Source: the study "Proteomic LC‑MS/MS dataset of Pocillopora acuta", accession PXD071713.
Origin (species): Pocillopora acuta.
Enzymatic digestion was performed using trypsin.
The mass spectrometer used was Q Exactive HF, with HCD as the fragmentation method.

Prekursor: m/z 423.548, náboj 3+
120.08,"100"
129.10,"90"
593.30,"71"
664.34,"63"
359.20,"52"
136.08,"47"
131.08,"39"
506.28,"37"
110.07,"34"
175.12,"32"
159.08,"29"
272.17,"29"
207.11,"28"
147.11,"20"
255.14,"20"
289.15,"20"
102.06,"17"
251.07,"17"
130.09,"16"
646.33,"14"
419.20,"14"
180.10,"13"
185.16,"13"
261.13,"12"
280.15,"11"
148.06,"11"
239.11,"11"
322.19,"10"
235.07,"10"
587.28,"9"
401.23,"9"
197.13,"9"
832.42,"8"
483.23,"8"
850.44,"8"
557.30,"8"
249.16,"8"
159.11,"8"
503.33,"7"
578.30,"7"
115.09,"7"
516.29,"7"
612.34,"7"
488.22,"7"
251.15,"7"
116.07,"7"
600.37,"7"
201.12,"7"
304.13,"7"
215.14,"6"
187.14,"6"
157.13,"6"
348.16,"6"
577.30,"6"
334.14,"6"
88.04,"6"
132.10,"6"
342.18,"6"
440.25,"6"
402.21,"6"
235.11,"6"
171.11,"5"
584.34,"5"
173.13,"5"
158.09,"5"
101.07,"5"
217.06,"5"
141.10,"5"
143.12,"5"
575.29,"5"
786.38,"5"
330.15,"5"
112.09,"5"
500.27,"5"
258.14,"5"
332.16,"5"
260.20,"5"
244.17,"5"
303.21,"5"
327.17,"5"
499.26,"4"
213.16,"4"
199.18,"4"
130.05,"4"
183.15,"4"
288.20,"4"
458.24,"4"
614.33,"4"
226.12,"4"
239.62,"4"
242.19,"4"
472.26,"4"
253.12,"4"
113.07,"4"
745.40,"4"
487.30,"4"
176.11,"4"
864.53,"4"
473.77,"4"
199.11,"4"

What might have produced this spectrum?
- SAIM[Oxidation]SVASFSPR, probability 99%

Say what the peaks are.
Imm-R-NH3 = 112.09, Imm-F = 120.08, a2 = 131.08, VA-CO internal = 143.12, y1-NH3 = 158.09, b2 = 159.08, VA internal = 171.11, y1 = 175.12, SF-CO internal = 207.11, M[Oxidation]S-H2O internal = 217.06, M[Oxidation]S internal = 235.07, SF internal = 235.11, a3 = 244.17, y2-NH3 = 255.14, SVA internal = 258.14, IM[Oxidation] internal = 261.13, y2 = 272.17, IM[Oxidation]S-H2O internal = 330.15, AIM[Oxidation] internal = 332.16, M[Oxidation]SV internal = 334.14, y3-NH3 = 342.18, IM[Oxidation]S internal = 348.16, y3 = 359.20, precursor-CH4SO³⁺ = 402.21, b4 = 419.20, b5-H2O = 488.22, y5-H2O = 575.29, b6-H2O = 587.28, y5 = 593.30, y6-H2O = 646.33, y6 = 664.34, y7-H2O = 745.40, y8 = 850.44

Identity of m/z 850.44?
The ion y8 gives the peak at m/z 850.44; it corresponds to the last 8 residues (SVASFSPR), charge 1+.

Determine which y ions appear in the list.
y1, y2, y3, y5, y6 and y8.

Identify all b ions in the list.
b2 and b4.